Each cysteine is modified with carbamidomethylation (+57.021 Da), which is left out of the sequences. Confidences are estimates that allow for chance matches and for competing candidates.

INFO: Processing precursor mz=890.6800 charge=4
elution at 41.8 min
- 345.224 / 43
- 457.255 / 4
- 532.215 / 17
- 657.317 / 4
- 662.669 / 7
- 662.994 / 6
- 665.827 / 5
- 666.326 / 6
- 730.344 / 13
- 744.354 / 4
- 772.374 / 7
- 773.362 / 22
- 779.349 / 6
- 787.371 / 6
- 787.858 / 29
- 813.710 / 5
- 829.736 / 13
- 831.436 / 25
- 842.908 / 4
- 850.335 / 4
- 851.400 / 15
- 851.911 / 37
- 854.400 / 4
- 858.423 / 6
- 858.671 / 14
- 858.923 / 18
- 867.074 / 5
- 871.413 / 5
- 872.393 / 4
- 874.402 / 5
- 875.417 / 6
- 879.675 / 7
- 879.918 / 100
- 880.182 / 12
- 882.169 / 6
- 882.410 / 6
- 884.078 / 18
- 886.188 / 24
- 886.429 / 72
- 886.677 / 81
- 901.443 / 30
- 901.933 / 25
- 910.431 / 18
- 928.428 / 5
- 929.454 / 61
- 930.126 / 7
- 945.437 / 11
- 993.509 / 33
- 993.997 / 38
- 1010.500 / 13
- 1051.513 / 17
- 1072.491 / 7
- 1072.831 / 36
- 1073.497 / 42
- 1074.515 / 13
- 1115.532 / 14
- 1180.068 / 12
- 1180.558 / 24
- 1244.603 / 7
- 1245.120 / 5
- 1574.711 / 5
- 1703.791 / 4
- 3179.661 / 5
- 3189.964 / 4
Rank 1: ERMDQITAQKEEDKVGGTPSREQDAAQTDGLR, 0.98
Chemical formula: C143H239N47O57S
Mass error: -1.7 ppm
Intensity explained: 75%
Backbone bonds with an ion: 17 of 31
Protein match: Synaptopodin-2 (SYNPO2, Q9UMS6)
Organism: Homo sapiens
Measured neutral mass: 3558.691 Da
Order not fixed by the main ion series: R2-D4, Q5-I6, G17-T18, P19-E22, Q23-D24, A25-D29, G30-R32
Peak annotations: [(345.224, "y3"), (532.215, "b4"), (657.317, "b11-NH3(2+)"), (662.669, "y19(3+)"), (665.827, "b11(2+)"), (666.326, "b11(2+) iso1"), (730.344, "b12(2+)"), (772.374, "y14(2+)"), (773.362, "b6"), (779.349, "b13-NH3(2+)"), (787.858, "b13(2+)"), (829.736, "y23(3+)"), (831.436, "y8"), (842.908, "b14-H2O(2+)"), (851.400, "y16(2+)"), (851.911, "b14(2+)"), (858.423, "y31(4+)"), (858.671, "y31(4+) iso1"), (858.923, "y31(4+) iso2"), (871.413, "y17-NH3(2+)"), (874.402, "b7"), (879.918, "y17(2+)"), (886.188, "prec-H2O(4+)"), (886.429, "prec-NH3(4+)"), (886.677, "prec-NH3(4+) iso1"), (901.443, "b15(2+)"), (910.431, "b24(3+)"), (928.428, "b8-NH3"), (929.454, "y18(2+)"), (945.437, "b8"), (993.509, "y19(2+)"), (1072.491, "b29(3+)"), (1073.497, "b9"), (1074.515, "y10"), (1115.532, "y21(2+)"), (1180.068, "y22(2+)"), (1574.711, "b13")]

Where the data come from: The sample was prepared from Homo sapiens. Experimental condition: material: saphenous vein tissue; clinical group: varicose vein; extract: 4 M guanidine hydrochloride extract. The digestion used trypsin. Note that fragmentation was by HCD.